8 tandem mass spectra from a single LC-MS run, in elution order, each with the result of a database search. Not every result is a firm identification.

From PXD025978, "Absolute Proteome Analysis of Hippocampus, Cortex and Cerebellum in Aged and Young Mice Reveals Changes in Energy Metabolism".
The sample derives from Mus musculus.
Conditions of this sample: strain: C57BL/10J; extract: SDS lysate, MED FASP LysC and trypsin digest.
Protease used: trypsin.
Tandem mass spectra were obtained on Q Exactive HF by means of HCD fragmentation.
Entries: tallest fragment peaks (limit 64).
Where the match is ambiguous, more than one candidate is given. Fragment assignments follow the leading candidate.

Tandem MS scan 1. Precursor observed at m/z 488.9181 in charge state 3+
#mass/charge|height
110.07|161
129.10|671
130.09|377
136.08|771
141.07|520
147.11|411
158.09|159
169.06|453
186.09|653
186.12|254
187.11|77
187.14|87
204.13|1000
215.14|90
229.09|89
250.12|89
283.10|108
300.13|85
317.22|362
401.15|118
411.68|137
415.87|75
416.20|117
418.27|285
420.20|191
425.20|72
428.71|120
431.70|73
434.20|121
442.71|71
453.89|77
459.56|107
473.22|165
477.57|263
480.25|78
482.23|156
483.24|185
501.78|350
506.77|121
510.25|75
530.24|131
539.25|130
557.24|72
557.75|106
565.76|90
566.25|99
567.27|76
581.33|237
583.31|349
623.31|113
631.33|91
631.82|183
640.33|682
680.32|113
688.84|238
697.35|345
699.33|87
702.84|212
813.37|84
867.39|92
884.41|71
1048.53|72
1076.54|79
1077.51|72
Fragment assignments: {"147.11": "y1 +K", "204.13": "y2 +G", "317.22": "y3 +I", "418.27": "y4 +T", "581.33": "y5 +Y", "501.78": "y9 2+", "583.31": "y10 2+ +Y", "640.33": "y11 2+ +N", "697.35": "y12 2+ +N", "186.09": "b2 +AN", "300.13": "b3 +N", "884.41": "b8", "442.71": "b8 2+", "129.10": "y1-H2O", "130.09": "y1-NH3", "186.12": "y2-H2O", "187.11": "y2-NH3", "631.33": "y11-H2O 2+", "631.82": "y11-NH3 2+", "688.84": "y12-NH3 2+", "169.06": "b2-NH3", "283.10": "b3-NH3", "867.39": "b8-NH3", "434.20": "b8-NH3 2+", "565.76": "b10-H2O 2+", "566.25": "b10-NH3 2+", "158.09": "a2", "483.24": "parent-NH3 3+", "187.14": "TI-CO internal", "215.14": "TI internal", "229.09": "NN internal", "110.07": "imm(H)", "136.08": "imm(Y)"}
Proposed peptide: ANNYARGHYTIGK
Confidence: firm, 99%
Calculated monoisotopic mass: 1463.7270 Da
Cleavages seen: 9 of 12
Measured neutral mass: 1463.732 Da
Specificity: one end was not made by the enzyme

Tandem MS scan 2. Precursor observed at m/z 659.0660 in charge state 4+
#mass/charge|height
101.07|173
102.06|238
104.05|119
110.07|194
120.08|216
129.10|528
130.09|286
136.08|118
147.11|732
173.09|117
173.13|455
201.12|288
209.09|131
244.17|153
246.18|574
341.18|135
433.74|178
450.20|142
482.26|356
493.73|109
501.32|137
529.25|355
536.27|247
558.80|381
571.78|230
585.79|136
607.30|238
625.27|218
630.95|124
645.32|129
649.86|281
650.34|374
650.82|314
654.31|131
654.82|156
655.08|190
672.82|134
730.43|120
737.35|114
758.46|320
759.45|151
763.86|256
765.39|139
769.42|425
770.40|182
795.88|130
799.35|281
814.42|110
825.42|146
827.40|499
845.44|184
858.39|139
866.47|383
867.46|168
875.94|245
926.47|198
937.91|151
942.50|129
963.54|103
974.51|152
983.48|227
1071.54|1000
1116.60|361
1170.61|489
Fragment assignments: {"147.11": "y1 +K", "244.17": "y2 +P", "501.32": "y4 +TR", "758.46": "y7 +GSL", "974.51": "y9 +SE", "645.32": "y12 2+ +EAN[Deamidated]", "571.78": "b10 2+", "607.30": "b11 2+ +A", "672.82": "b12 2+ +M", "737.35": "b13 2+ +E", "129.10": "y1-H2O", "130.09": "y1-NH3", "1071.54": "y10-H2O", "536.27": "y10-H2O 2+", "654.31": "b5-H2O", "654.82": "parent-NH3 4+", "101.07": "imm(Q)", "102.06": "imm(E)", "104.05": "imm(M)", "655.08": "parent-NH3 4+ 13C"}
Proposed peptide: KEEREAEAQAAMEAN[Deamidated]SEGSLTRPK
Confidence: fair, 70%
Measured neutral mass: 2632.235 Da

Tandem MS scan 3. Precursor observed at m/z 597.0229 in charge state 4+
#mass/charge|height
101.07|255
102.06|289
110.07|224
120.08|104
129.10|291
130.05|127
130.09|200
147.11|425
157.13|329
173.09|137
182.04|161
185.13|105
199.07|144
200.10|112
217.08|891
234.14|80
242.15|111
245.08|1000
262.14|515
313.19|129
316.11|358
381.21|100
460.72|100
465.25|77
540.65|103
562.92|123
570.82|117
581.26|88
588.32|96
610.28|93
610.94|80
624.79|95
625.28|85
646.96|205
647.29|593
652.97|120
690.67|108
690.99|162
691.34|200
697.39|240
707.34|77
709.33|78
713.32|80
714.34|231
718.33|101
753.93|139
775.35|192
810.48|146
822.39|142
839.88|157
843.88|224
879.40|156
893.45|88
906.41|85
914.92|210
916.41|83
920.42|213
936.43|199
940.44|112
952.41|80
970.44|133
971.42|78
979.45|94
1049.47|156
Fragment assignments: {"147.11": "y1 +K", "262.14": "y2 +D", "920.42": "y8", "460.72": "y8 2+", "1049.47": "y9 +E", "624.79": "y11 2+ +AQ", "775.35": "y14 2+ +DSV", "843.88": "y15 2+ +H", "562.92": "y15 3+", "879.40": "y16 2+ +A", "914.92": "y17 2+ +A", "610.28": "y17 3+", "652.97": "y18 3+ +Q", "690.67": "y19 3+ +I", "714.34": "y20 3+ +A", "245.08": "b2 +N[Deamidated]E", "316.11": "b3 +A", "129.10": "y1-H2O", "130.09": "y1-NH3", "709.33": "y13-NH3 2+", "906.41": "y17-NH3 2+", "970.44": "y18-NH3 2+", "217.08": "a2", "157.13": "AI-CO internal", "185.13": "AI internal", "200.10": "QA internal", "242.15": "IQ internal", "313.19": "AIQ internal", "101.07": "imm(Q)", "102.06": "imm(E)", "110.07": "imm(H)", "690.99": "y19 3+ 13C"}
Proposed peptide: N[Deamidated]EAIQAAHDSVAQEGQCRVDDK
Confidence: firm, 98%
Calculated monoisotopic mass: 2384.0663 Da
Cleavages seen: 12 of 21
Measured neutral mass: 2384.062 Da

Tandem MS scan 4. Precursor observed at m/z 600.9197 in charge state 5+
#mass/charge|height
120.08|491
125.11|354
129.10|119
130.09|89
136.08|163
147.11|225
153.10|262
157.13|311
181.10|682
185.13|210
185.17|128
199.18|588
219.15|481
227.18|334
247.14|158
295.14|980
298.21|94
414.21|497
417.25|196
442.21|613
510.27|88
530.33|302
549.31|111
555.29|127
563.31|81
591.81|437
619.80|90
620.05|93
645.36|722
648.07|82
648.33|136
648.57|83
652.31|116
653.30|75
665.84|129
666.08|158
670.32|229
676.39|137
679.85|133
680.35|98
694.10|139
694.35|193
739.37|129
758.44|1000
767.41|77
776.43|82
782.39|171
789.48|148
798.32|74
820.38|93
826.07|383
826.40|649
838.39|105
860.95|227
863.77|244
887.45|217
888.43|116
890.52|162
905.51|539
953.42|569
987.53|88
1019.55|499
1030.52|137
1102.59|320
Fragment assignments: {"147.11": "y1 +K", "645.36": "y5", "860.95": "y14 2+", "739.37": "y18 3+", "782.39": "y19 3+ +E", "826.07": "y20 3+ +M", "863.77": "y21 3+ +I", "887.45": "y22 3+ +A", "227.18": "b2 +LL", "129.10": "y1-H2O", "130.09": "y1-NH3", "199.18": "a2", "298.21": "LLA internal", "136.08": "imm(Y)", "826.40": "y20 3+ 13C"}
Proposed peptide: LLLAIMESRHDSENAERILYNMRPK isolated at M+1
Confidence: good, 90%
Calculated monoisotopic mass: 2998.5481 Da
Cleavages seen: 9 of 24
Measured neutral mass: 2999.562 Da (M+1 peak)

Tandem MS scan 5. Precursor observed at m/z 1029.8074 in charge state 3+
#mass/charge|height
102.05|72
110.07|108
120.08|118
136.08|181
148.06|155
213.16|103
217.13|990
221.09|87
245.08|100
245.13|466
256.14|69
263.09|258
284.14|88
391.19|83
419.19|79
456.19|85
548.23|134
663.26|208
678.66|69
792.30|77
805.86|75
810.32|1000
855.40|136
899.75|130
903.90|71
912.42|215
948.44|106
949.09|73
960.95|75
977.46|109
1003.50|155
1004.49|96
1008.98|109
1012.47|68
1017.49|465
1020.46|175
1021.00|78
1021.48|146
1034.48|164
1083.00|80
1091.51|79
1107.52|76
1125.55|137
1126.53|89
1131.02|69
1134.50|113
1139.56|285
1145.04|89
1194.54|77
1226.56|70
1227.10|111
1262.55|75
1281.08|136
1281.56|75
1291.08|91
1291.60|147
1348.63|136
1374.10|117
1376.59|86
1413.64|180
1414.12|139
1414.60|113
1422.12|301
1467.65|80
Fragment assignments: {"148.06": "y1 +E", "263.09": "y2 +D", "810.32": "y7", "1020.46": "y9 +PL", "1134.50": "y10 +N", "1467.65": "y13 +PHV", "1194.54": "y21 2+", "1422.12": "y25 2+", "948.44": "y25 3+", "245.13": "b2 +PF", "977.46": "b17 2+", "1034.48": "b18 2+ +N", "1083.00": "b19 2+ +P", "1139.56": "b20 2+ +L", "1348.63": "b24 2+", "245.08": "y2-H2O", "792.30": "y7-H2O", "1413.64": "y25-NH3 2+", "1131.02": "b20-NH3 2+", "217.13": "a2", "221.09": "GY internal", "256.14": "PW-CO internal", "284.14": "PW internal", "419.19": "PTGY internal", "456.19": "PWGD internal", "548.23": "PTGYE internal", "663.26": "PTGYED internal", "102.05": "imm(E)", "110.07": "imm(H)", "120.08": "imm(F)", "136.08": "imm(Y)"}
Proposed peptide: PFPWGDGNHTLFHNPHVNPLPTGYEDE
Confidence: good, 90%
Calculated monoisotopic mass: 3086.3947 Da
Cleavages seen: 10 of 26
Measured neutral mass: 3086.400 Da

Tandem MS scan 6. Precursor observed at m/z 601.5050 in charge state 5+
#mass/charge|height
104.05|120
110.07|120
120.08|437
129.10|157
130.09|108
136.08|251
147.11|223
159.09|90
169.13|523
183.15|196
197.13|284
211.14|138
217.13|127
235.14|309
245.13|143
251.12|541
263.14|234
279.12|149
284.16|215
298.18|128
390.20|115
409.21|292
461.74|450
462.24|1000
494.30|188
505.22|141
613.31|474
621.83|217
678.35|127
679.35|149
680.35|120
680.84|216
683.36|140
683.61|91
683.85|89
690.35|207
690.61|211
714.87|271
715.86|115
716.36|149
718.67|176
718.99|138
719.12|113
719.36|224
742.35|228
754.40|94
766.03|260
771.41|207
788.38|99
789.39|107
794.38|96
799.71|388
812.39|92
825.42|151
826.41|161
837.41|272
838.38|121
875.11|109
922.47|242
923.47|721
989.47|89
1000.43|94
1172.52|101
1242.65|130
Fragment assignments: -
Proposed peptide: no confident match
Measured neutral mass: 3002.489 Da

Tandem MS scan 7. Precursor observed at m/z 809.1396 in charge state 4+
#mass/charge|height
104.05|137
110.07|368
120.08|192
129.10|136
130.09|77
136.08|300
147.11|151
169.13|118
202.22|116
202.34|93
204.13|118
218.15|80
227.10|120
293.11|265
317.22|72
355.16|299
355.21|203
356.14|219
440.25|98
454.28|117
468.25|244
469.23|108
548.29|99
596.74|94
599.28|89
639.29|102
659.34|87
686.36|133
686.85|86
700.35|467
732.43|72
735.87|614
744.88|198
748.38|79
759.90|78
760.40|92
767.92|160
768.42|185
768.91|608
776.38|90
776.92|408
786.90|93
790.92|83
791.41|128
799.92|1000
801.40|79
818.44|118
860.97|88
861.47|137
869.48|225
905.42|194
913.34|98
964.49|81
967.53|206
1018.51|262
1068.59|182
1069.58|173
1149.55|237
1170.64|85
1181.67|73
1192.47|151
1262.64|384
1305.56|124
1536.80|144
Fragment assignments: {"147.11": "y1 +K", "204.13": "y2 +G", "317.22": "y3 +L", "454.28": "y4 +H", "967.53": "y9", "1068.59": "y10 +T", "1181.67": "y11 +L", "1536.80": "y14 +PEE", "768.91": "y14 2+", "818.44": "y15 2+ +V", "964.49": "y17 2+ +YE", "1192.47": "b11", "596.74": "b11 2+", "1305.56": "b12 +I", "129.10": "y1-H2O", "130.09": "y1-NH3", "759.90": "y14-H2O 2+", "913.34": "b8-H2O", "356.14": "PEE internal", "104.05": "imm(M)", "110.07": "imm(H)", "120.08": "imm(F)", "136.08": "imm(Y)", "760.40": "y14-H2O 2+ 13C"}
Proposed peptide: MGEDM[Oxidation]HTIGFGIYEVPEELTGQTNIHLGK isolated at M+1
Confidence: tentative, 55%
Close rivals: M[Oxidation]GEDMHTIGFGIYEVPEELTGQTNIHLGK isolated at M+1 (speculative, 20%); MGEDMH[Oxidation]TIGFGIYEVPEELTGQTNIHLGK isolated at M+1 (speculative, 10%)
Too few site-determining ions to place the modification firmly.
Measured neutral mass: 3232.529 Da (M+1 peak)

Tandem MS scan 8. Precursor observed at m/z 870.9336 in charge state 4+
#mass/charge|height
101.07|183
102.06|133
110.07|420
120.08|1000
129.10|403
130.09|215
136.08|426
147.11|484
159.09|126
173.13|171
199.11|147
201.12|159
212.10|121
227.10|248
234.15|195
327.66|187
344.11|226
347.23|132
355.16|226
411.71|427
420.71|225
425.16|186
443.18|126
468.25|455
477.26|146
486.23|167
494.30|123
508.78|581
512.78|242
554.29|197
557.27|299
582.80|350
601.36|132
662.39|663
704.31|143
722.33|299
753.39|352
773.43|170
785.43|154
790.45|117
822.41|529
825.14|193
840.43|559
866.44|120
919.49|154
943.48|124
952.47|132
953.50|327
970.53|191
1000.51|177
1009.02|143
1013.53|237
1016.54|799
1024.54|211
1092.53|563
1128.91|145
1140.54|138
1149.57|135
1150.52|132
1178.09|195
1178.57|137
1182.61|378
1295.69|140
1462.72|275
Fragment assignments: {"147.11": "y1 +K", "234.15": "y2 +S", "347.23": "y3 +L", "494.30": "y4 +F", "662.39": "y6 +PA", "790.45": "y7 +Q", "919.49": "y8 +E", "1016.54": "y9 +P", "508.78": "y9 2+", "1462.72": "y13", "1092.53": "y20 2+", "486.23": "b4", "557.27": "b5 +A", "327.66": "b6 2+ +P", "753.39": "b7 +V", "840.43": "b8 +S", "420.71": "b8 2+", "953.50": "b9 +L", "477.26": "b9 2+", "1024.54": "b10 +A", "512.78": "b10 2+", "1182.61": "b12 +TG", "1295.69": "b13 +I", "952.47": "b19 2+", "1009.02": "b20 2+ +I", "129.10": "y1-H2O", "130.09": "y1-NH3", "773.43": "y7-NH3", "822.41": "b8-H2O", "411.71": "b8-H2O 2+", "468.25": "b9-H2O 2+", "554.29": "b11-H2O 2+", "582.80": "b12-H2O 2+", "943.48": "b19-H2O 2+", "1000.51": "b20-NH3 2+", "1149.57": "b23-H2O 2+", "173.13": "SL-CO internal", "199.11": "PE-CO internal", "201.12": "SL internal", "227.10": "PE internal", "425.16": "PCSH internal", "101.07": "imm(Q)", "102.06": "imm(E)", "110.07": "imm(H)", "120.08": "imm(F)"}
Proposed peptide: DRVDAPVSLATGIPCSHPSIPDSFPEQPAFLSK isolated at M+2
Confidence: good, 90%
Calculated monoisotopic mass: 3477.7239 Da
Cleavages seen: 19 of 32
Measured neutral mass: 3479.705 Da (M+2 peak)